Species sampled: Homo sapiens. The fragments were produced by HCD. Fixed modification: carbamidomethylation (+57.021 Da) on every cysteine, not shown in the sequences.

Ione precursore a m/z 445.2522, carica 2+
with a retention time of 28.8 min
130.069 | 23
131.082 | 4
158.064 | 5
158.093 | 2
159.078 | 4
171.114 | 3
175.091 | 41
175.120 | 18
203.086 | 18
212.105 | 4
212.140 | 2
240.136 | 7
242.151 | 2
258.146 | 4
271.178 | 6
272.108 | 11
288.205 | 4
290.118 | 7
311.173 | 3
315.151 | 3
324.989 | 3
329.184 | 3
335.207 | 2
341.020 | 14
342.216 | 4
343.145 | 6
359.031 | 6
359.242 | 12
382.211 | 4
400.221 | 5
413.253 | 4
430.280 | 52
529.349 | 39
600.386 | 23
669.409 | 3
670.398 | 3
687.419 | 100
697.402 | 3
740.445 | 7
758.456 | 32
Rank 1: MASAVAAIR
Probability correct: 99%
Modifications: none; Theoretical neutral mass: 888.4851 Da; Error: +5.3 ppm; Protein's organism: Homo sapiens; Observed mass: 888.490 Da; Order taken from the database: none
Annotated peaks:
| m/z | ion |
|---|---|
| 131.082 | int(AS-28) |
| 158.093 | y1-17 |
| 159.078 | int(AS) |
| 171.114 | int(AV) |
| 175.091 | a2 |
| 175.120 | y1 |
| 203.086 | b2 |
| 240.136 | int(SAV-18) |
| 242.151 | int(AVA) |
| 258.146 | int(SAV) |
| 271.178 | y2-17 |
| 272.108 | b3-18 |
| 288.205 | y2 |
| 290.118 | b3 |
| 329.184 | int(ASAV) |
| 335.207 | y7-18^2 |
| 342.216 | y3-17 |
| 343.145 | b4-18 |
| 359.242 | y3 |
| 413.253 | y4-17 |
| 430.280 | y4 |
| 529.349 | y5 |
| 600.386 | y6 |
| 669.409 | y7-18 |
| 670.398 | y7-17 |
| 687.419 | y7 |
| 740.445 | y8-18 |
| 758.456 | y8 |